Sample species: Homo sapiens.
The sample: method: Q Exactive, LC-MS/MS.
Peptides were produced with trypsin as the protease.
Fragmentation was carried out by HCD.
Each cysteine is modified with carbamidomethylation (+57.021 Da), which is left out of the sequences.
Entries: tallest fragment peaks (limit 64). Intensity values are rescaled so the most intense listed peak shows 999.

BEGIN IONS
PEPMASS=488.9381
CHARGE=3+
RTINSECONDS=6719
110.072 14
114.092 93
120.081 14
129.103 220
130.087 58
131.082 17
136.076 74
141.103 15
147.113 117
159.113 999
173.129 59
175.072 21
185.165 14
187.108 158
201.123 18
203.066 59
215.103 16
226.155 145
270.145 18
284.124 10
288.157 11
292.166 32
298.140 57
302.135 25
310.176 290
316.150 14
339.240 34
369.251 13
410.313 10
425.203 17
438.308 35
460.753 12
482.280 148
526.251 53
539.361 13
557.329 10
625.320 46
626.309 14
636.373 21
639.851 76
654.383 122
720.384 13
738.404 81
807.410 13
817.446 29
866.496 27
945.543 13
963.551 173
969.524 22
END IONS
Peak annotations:
ion	m/z
y1	147.113
y2	310.176
y3	425.203
y4	526.251
y5	625.320
y6	738.404
y7	866.496
y8	963.551
y8²⁺	482.280
y11²⁺	639.851
b2	187.108
b3	302.135
y1-H2O	129.103
y1-NH3	130.087
y2-H2O	292.166
y8-H2O	945.543
b3-H2O	284.124
a2	159.113
int(SI-CO)	173.129
int(DS-CO)	175.072
int(SI)	201.123
int(DS)	203.066
int(VD)	215.103
int(PK)	226.155
int(DSI-H2O)	298.140
int(DSI)	316.150
int(IPK)	339.240
int(PKLV)	438.308
int(PKLVTD)	654.383
Y immonium	136.076
Assignment: SVDSIPKLVTDYK [secure]
Formula: C66H109N15O22 | Theoretical neutral mass: 1463.7872 Da | Precursor mass error: +3.6 ppm | Share of listed intensity explained: 90% | Protein match: All-trans-retinol dehydrogenase [NAD(+)] ADH4 (ADH4, P08319) | Protein positions: 330-342 | Measured neutral mass: 1463.792 Da | Stretches of unproven order: S1-V2, S4-I5